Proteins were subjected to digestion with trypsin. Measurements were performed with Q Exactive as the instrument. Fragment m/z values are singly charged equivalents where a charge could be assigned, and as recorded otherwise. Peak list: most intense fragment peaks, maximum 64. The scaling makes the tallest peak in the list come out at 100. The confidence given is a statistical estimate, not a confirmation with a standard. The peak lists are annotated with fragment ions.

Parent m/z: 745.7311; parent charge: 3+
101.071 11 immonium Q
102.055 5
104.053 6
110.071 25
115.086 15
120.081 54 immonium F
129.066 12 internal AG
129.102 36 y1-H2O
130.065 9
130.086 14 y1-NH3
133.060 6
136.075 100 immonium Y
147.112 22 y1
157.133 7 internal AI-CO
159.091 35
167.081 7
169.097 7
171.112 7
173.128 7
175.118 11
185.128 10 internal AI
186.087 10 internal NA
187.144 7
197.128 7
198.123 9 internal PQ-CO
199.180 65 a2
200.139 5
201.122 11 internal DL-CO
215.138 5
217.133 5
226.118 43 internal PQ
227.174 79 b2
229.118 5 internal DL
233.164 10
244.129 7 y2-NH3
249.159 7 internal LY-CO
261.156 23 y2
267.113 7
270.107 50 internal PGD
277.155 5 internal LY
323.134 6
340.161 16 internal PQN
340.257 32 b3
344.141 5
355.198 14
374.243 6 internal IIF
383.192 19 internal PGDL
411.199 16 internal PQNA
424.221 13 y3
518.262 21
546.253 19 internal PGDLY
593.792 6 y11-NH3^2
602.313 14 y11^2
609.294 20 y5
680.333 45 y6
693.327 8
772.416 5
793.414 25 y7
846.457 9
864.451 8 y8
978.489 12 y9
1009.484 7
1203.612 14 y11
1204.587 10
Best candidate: IIIFPGDLYPQNAIAGQYNK
P(correct): 99%
PTMs: none
Elemental formula: C105H159N25O29
Monoisotopic mass: 2234.1736 Da
Mass error: -0.9 ppm
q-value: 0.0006
Observed mass: 2234.171 Da